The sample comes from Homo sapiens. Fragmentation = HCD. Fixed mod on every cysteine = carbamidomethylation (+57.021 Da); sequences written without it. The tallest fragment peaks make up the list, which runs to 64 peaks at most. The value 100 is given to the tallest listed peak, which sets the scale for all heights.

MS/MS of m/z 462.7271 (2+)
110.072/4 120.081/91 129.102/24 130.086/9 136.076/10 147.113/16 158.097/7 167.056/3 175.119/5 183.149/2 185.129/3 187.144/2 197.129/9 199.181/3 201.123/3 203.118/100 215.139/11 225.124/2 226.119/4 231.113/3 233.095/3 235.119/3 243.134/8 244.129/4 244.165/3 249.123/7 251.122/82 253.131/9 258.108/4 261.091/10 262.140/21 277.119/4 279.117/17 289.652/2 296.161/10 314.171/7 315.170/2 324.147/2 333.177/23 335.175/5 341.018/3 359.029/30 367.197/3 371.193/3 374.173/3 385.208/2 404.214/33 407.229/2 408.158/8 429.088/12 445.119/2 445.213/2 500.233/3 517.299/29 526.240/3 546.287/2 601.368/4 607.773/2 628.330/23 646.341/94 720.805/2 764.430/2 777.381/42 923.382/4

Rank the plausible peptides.
FMEIAADK
Posterior probability: 0.99

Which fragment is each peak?
| m/z | ion |
|---|---|
| 120.081 | imm. F |
| 129.102 | y1-H2O |
| 130.086 | y1-NH3 |
| 147.113 | y1 |
| 185.129 | int(IA) |
| 215.139 | int(EI-CO) |
| 225.124 | int(EI-H2O) |
| 233.095 | int(ME-CO) |
| 243.134 | int(EI) |
| 244.129 | y2-H2O |
| 251.122 | a2 |
| 258.108 | int(AAD) |
| 261.091 | int(ME) |
| 262.140 | y2 |
| 279.117 | b2 |
| 296.161 | int(EIA-H2O) |
| 314.171 | int(EIA) |
| 315.170 | y3-H2O |
| 333.177 | y3 |
| 371.193 | int(IAAD) |
| 374.173 | int(MEI) |
| 385.208 | int(EIAA) |
| 404.214 | y4 |
| 408.158 | b3 |
| 445.213 | int(MEIA) |
| 517.299 | y5 |
| 628.330 | y6-H2O |
| 646.341 | y6 |
| 777.381 | y7 |

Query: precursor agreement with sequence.
By calculation the m/z is 462.7284, which means an error of -2.8 ppm.

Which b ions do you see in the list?
b2 and b3.